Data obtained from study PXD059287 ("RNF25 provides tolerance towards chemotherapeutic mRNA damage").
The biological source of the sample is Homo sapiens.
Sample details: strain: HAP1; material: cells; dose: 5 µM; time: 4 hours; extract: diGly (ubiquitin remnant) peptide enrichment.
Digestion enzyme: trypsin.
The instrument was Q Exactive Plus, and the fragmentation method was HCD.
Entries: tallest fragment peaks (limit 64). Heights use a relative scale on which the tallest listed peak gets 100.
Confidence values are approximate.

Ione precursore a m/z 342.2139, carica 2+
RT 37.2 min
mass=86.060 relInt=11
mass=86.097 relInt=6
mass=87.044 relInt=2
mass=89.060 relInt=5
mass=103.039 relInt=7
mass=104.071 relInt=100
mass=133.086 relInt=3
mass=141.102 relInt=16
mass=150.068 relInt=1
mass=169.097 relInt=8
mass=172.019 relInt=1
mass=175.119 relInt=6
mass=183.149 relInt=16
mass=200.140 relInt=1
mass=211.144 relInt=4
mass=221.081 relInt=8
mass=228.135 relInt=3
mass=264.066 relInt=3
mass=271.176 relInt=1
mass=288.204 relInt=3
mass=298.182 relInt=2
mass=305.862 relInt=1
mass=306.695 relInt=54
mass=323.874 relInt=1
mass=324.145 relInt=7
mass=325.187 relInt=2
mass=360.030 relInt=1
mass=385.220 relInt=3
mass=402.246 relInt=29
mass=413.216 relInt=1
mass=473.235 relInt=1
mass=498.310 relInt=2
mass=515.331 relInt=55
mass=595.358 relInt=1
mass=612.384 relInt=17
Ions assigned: 175.119 [y_1 +R], 402.246 [y_4 +IGG], 515.331 [y_5 +L], 612.384 [y_6 +P], 306.695 [y_6^2], 169.097 [b_2 +AP], 385.220 [y_4-NH3], 595.358 [y_6-NH3], 298.182 [y_6-NH3^2], 141.102 [a_2], 183.149 [internal-PL-CO], 211.144 [internal-PL], 228.135 [internal-IGG], 86.097 [imm. L/I]
Sequences that fit:
1. APLIGGR (confidence 0.45)
2. APLLGGR (confidence 0.45)
Mass alone cannot separate the I and L versions.